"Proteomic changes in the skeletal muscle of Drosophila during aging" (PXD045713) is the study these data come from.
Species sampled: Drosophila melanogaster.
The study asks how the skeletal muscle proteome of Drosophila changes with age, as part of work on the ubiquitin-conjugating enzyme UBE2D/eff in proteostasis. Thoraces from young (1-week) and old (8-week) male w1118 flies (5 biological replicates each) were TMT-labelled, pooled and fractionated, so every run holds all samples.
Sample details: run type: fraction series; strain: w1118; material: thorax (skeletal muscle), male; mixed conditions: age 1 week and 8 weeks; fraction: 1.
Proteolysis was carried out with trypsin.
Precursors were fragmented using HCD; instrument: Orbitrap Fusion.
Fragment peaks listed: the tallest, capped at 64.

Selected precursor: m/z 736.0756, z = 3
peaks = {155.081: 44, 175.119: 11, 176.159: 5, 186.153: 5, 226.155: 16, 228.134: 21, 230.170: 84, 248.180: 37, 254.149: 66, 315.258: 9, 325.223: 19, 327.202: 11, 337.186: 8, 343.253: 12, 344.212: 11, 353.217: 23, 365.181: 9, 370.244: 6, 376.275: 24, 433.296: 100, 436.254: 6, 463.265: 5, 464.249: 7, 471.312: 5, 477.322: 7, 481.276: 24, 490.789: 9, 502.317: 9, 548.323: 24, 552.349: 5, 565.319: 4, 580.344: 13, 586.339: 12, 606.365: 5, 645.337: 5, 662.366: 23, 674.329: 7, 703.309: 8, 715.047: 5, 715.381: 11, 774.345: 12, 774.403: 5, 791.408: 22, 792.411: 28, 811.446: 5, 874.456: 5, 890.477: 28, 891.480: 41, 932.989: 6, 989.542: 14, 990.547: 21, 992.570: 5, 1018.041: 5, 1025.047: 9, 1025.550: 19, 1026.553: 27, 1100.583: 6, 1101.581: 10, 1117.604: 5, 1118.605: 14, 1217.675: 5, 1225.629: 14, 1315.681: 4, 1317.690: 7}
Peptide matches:
#1 (+229.16)-IQDEVNAK(+229.16)DEETK(+229.16)	strong
Modifications: a TMT 6/10/11-plex tag on the N-terminus, a TMT 6/10/11-plex tag on K8 and a TMT 6/10/11-plex tag on K13; Precursor mass error: -2.2 ppm; Matched intensity: 19%; Bond coverage: 7 of 12; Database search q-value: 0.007; Precursor neutral mass: 2205.205 Da; Order not fixed by the main ion series: V5-E10
Peak identities:
* 376.275 = y1
* 477.322 = y2
* 606.365 = y3
* 343.253 = b1
* 471.312 = b2
* 586.339 = b3
* 715.381 = b4
* 792.411 = b10-NH3 2+
* 315.258 = a1
* 230.170 = whole tag